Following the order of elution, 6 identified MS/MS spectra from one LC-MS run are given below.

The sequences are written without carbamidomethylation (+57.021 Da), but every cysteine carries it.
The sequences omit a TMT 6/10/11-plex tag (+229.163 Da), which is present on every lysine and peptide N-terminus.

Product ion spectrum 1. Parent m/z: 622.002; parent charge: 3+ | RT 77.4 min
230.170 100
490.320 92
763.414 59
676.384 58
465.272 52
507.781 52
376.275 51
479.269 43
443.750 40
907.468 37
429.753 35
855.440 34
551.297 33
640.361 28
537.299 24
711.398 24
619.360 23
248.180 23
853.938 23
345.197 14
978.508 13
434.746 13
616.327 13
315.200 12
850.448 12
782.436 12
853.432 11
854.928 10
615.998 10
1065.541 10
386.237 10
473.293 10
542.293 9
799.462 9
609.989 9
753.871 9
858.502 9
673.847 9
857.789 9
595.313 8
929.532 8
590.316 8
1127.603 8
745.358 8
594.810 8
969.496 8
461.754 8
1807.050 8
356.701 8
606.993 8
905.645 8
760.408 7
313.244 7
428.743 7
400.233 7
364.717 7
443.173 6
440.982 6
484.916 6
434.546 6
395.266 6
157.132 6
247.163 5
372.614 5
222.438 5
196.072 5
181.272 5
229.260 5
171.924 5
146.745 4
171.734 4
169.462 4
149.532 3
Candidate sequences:
1. DRGVAASAGSSGENK, probability 99%
Theoretical neutral mass: 1862.9852 Da
Bonds covered: 11 of 14
Stretches of unproven order: R2-A5
Labelled peaks: 376.275 is y1, 490.320 is y2, 619.360 is y3, 676.384 is y4, 763.414 is y5, 850.448 is y6, 907.468 is y7, 978.508 is y8, 1065.541 is y9, 760.408 is y14^2+, 345.197 is b1, 364.717 is b5^2+, 799.462 is b6, 400.233 is b6^2+, 443.750 is b7^2+, 479.269 is b8^2+, 507.781 is b9^2+, 551.297 is b10^2+, 594.810 is b11^2+, 473.293 is y2-17, 595.313 is y11-18^2+, 673.847 is y13-17^2+, 640.361 is b4-17, 711.398 is b5-17, 782.436 is b6-17, 434.746 is b7-18^2+, 542.293 is b10-18^2+, 615.998 is prec-18^3+, 616.327 is prec-17^3+, 230.170 is cleaved tag

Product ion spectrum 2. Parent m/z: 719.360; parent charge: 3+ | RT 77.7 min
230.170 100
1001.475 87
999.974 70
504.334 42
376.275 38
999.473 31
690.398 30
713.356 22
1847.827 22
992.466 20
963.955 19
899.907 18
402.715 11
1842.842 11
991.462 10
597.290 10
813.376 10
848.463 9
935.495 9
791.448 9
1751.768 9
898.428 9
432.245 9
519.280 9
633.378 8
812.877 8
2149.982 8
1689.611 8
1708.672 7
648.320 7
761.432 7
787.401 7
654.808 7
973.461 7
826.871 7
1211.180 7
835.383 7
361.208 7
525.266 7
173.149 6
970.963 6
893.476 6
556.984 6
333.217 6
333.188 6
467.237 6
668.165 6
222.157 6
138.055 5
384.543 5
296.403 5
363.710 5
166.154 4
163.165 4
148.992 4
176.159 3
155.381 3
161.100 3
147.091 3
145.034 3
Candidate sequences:
1. MASEREGSGSSGTGEQK, probability 99%
Theoretical neutral mass: 2155.0581 Da
Bonds covered: 13 of 16
Stretches of unproven order: G7-S10
Labelled peaks: 376.275 is y1, 504.334 is y2, 633.378 is y3, 690.398 is y4, 791.448 is y5, 848.463 is y6, 935.495 is y7, 898.428 is y16^2+, 361.208 is b1, 432.245 is b2, 519.280 is b3, 648.320 is b4, 402.715 is b5^2+, 467.237 is b6^2+, 654.808 is b11^2+, 826.871 is b15^2+, 787.401 is b5-17, 973.461 is b7-17, 333.217 is a1, 713.356 is prec-18^3+, 230.170 is cleaved tag

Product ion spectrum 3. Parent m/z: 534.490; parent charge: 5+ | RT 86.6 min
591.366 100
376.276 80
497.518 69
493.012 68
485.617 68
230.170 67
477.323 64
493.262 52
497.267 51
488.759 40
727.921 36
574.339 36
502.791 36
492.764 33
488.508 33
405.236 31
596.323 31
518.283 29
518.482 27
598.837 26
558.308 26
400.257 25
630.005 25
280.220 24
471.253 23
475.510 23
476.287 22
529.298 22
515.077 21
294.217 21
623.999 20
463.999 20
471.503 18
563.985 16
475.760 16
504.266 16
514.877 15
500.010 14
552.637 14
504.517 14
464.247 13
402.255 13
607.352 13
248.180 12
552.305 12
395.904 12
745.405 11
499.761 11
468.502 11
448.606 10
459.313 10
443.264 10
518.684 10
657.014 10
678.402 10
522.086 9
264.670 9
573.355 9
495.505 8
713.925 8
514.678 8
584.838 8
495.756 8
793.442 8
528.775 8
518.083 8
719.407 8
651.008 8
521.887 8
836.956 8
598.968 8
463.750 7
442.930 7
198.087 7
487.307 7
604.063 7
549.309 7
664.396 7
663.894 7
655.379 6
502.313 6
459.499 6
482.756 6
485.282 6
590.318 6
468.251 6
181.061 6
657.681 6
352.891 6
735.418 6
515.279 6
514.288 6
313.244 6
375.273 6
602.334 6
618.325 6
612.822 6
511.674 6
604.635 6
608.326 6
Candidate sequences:
1. KPDREEIQMSNM(ox)GSNTK, probability 90%
Theoretical neutral mass: 2667.3929 Da
Bonds covered: 13 of 16
Stretches of unproven order: P2-D3, R4-E6
Labelled peaks: 376.276 is y1, 477.323 is y2, 591.366 is y3, 678.402 is y4, 735.418 is y5, 294.217 is b1^2+, 400.257 is b3^2+, 607.352 is b6^2+, 405.236 is b6^3+, 663.894 is b7^2+, 442.930 is b7^3+, 727.921 is b8^2+, 485.617 is b8^3+, 793.442 is b9^2+, 529.298 is b9^3+, 836.956 is b10^2+, 558.308 is b10^3+, 596.323 is b11^3+, 459.313 is y2-18, 573.355 is y3-18, 574.339 is y3-17, 598.837 is b6-17^2+, 655.379 is b7-17^2+, 719.407 is b8-17^2+, 230.170 is cleaved tag, 443.264 is b7^3+ 13C, 664.396 is b7^2+ 13C

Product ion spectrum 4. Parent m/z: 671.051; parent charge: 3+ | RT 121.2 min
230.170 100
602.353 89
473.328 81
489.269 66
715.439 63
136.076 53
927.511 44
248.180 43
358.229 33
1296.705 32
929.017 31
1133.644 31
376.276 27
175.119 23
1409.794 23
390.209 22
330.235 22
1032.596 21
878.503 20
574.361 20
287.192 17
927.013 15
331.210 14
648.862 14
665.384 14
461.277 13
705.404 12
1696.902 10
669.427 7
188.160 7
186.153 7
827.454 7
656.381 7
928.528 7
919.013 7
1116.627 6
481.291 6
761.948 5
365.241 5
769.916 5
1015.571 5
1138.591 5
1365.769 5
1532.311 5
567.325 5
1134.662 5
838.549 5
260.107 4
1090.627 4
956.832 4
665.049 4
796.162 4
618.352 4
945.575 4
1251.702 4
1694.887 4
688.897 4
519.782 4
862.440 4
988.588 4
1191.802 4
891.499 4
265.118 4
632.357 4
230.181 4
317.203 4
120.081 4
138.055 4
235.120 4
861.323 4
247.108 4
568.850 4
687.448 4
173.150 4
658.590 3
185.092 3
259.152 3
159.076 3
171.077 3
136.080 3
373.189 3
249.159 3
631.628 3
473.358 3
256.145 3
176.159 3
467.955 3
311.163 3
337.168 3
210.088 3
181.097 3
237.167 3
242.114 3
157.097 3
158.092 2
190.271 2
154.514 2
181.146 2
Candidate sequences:
1. GAMIIYTSGTTGRPK, probability 99%
Theoretical neutral mass: 2010.1338 Da
Bonds covered: 10 of 14
Stretches of unproven order: G9-R13
Labelled peaks: 376.276 is y1, 473.328 is y2, 237.167 is y2^2+, 945.575 is y7, 1032.596 is y8, 1133.644 is y9, 567.325 is y9^2+, 1296.705 is y10, 648.862 is y10^2+, 1409.794 is y11, 705.404 is y11^2+, 761.948 is y12^2+, 827.454 is y13^2+, 287.192 is b1, 358.229 is b2, 489.269 is b3, 602.353 is b4, 715.439 is b5, 878.503 is b6, 769.916 is b13^2+, 669.427 is y4-17, 928.528 is y7-17, 1015.571 is y8-17, 1116.627 is y9-17, 330.235 is a2, 461.277 is a3, 574.361 is a4, 665.049 is prec-18^3+, 665.384 is prec-17^3+, 159.076 is int(GT), 247.108 is int(YT-18), 265.118 is int(YT), 136.076 is imm Y, 230.170 is cleaved tag

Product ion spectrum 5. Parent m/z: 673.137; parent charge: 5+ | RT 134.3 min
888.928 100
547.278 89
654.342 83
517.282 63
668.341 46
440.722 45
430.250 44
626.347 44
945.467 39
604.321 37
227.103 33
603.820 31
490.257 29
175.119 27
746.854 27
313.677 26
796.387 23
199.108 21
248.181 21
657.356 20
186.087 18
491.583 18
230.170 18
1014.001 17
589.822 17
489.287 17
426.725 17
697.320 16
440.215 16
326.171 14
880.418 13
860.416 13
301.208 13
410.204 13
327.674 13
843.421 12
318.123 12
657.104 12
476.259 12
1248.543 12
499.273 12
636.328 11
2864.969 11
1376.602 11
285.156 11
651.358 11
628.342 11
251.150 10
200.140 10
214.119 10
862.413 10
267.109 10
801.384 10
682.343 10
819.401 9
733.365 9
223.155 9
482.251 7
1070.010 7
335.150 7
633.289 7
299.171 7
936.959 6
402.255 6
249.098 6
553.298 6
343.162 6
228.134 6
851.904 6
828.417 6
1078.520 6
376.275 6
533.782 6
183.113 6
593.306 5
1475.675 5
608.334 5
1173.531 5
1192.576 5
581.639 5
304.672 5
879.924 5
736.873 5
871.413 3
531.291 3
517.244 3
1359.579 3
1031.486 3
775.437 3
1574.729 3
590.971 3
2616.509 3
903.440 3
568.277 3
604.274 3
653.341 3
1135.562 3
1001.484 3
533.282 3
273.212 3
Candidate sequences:
1. AESHPEVNIEHLGQVVQCSREEGLVCR, probability 99%
Theoretical neutral mass: 3360.6506 Da
Bonds covered: 21 of 26
Stretches of unproven order: P5-E6, C18-R20, G23-V25
Labelled peaks: 175.119 is y1, 335.150 is y2, 604.321 is y5, 733.365 is y6, 862.413 is y7, 633.289 is y10^2+, 697.320 is y11^2+, 746.854 is y12^2+, 796.387 is y13^2+, 860.416 is y14^2+, 888.928 is y15^2+, 945.467 is y16^2+, 1014.001 is y17^2+, 1078.520 is y18^2+, 903.440 is y23^3+, 301.208 is b1, 430.250 is b2, 517.282 is b3, 654.342 is b4, 327.674 is b4^2+, 440.722 is b6^2+, 490.257 is b7^2+, 547.278 is b8^2+, 603.820 is b9^2+, 668.341 is b10^2+, 736.873 is b11^2+, 491.583 is b11^3+, 590.971 is b14^3+, 318.123 is y2-17, 1001.484 is y8-17, 1248.543 is y10-17, 1376.602 is y11-17, 1475.675 is y12-17, 1574.729 is y13-17, 851.904 is y14-17^2+, 879.924 is y15-18^2+, 880.418 is y15-17^2+, 936.959 is y16-17^2+, 1070.010 is y18-17^2+, 499.273 is b3-18, 636.328 is b4-18, 273.212 is a1, 402.255 is a2, 489.287 is a3, 626.347 is a4, 186.087 is int(GQ), 199.108 is int(PE-28), 200.140 is int(NI-28), 214.119 is int(VN), 223.155 is int(HL-28), 227.103 is int(PE), 228.134 is int(NI), 249.098 is int(EH-18), 251.150 is int(HL), 267.109 is int(EH), 285.156 is int(GQV), 299.171 is int(LGQ), 326.171 is int(PEV), 343.162 is int(EVN), 440.215 is int(PEVN), 553.298 is int(PEVNI), 682.343 is int(PEVNIE), 230.170 is cleaved tag

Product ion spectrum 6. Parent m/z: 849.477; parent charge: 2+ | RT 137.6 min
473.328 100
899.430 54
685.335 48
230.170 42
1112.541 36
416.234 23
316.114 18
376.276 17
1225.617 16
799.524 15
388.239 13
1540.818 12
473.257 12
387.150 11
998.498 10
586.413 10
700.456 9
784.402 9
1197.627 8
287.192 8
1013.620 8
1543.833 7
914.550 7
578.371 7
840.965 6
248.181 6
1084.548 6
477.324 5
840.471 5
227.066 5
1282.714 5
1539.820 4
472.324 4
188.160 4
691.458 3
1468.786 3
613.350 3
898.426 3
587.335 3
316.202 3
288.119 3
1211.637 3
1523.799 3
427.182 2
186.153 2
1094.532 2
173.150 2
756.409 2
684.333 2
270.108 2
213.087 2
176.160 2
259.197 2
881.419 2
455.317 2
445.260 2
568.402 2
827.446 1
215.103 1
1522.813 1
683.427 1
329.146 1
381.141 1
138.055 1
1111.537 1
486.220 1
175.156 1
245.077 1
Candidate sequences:
1. GEGPDVDVNLPK, probability 99%
Theoretical neutral mass: 1696.9401 Da
Bonds covered: 10 of 11
Stretches of unproven order: P4-D5
Labelled peaks: 376.276 is y1, 473.328 is y2, 586.413 is y3, 700.456 is y4, 799.524 is y5, 914.550 is y6, 1013.620 is y7, 613.350 is y9^2+, 1282.714 is y10, 287.192 is b1, 416.234 is b2, 473.257 is b3, 685.335 is b5, 784.402 is b6, 899.430 is b7, 998.498 is b8, 1112.541 is b9, 1225.617 is b10, 455.317 is y2-18, 568.402 is y3-18, 683.427 is y4-17, 881.419 is b7-18, 1094.532 is b9-18, 259.197 is a1, 388.239 is a2, 445.260 is a3, 756.409 is a6, 1084.548 is a9, 1197.627 is a10, 840.471 is prec-18^2+, 840.965 is prec-17^2+, 213.087 is int(PD), 215.103 is int(DV), 270.108 is int(GPD), 329.146 is int(DVN), 427.182 is int(PDVD), 230.170 is cleaved tag

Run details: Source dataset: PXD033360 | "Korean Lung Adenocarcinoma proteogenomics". This one is from Homo sapiens. Sample conditions: material: lung tissue; clinical group: never-smoker lung adenocarcinoma without EGFR or ALK alteration; extract: tryptic peptides, high-pH reversed-phase fraction, global proteome; fraction: 24. The protease here was trypsin. The fragmentation method was HCD, and the measurements were made on Q Exactive.